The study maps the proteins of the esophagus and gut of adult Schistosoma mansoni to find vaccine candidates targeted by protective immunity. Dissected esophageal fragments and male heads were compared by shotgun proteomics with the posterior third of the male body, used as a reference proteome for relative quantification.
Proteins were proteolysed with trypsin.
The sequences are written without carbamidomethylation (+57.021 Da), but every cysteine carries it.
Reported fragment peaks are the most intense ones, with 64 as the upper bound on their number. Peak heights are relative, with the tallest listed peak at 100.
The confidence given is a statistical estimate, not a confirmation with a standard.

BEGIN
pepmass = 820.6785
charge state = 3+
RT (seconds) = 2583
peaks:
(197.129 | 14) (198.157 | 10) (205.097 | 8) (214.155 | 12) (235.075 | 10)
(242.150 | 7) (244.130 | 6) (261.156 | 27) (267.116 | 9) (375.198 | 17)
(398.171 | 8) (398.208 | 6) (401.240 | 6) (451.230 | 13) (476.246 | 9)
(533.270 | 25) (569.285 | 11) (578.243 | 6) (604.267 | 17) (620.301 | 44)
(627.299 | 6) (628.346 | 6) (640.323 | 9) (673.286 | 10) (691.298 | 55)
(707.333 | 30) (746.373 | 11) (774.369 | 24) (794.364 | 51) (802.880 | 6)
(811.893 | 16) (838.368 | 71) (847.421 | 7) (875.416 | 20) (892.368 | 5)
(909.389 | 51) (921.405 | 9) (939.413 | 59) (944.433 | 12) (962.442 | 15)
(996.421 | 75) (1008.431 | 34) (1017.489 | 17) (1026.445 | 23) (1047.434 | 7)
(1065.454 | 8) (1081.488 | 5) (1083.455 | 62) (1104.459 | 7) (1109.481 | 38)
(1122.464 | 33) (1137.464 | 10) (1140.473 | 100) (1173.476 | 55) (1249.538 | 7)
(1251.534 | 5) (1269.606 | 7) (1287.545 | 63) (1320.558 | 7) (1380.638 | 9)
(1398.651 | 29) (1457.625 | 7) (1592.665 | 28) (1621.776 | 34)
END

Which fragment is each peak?
261.156 = y2 | 375.198 = y3 | 476.246 = y4 | 533.270 = y5 | 620.301 = y6 | 707.333 = y7 | 794.364 = y8 | 909.389 = y9 | 996.421 = y10 | 1083.455 = y11 | 1140.473 = y12 | 1287.545 = y13 | 604.267 = b4 | 691.298 = b5 | 838.368 = b6 | 939.413 = b7 | 1026.445 = b8 | 1173.476 = b9 | 1320.558 = b10 | 244.130 = y2-NH3 | 892.368 = y9-NH3 | 1065.454 = y11-H2O | 1122.464 = y12-H2O | 627.299 = b5-CH4SO | 673.286 = b5-H2O | 774.369 = b6-CH4SO | 875.416 = b7-CH4SO | 921.405 = b7-H2O | 962.442 = b8-CH4SO | 1008.431 = b8-H2O | 1109.481 = b9-CH4SO | 578.243 = b9-H2O^2+ | 205.097 = int. FG | 235.075 = int. SM[Oxidation]

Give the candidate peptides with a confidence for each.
{"RM[Oxidation]WNSFTSM[Oxidation]FGSSDSSSGTNNK": "99%"}

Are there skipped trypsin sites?
The missed-cleavage count is 1, with no cut after R1.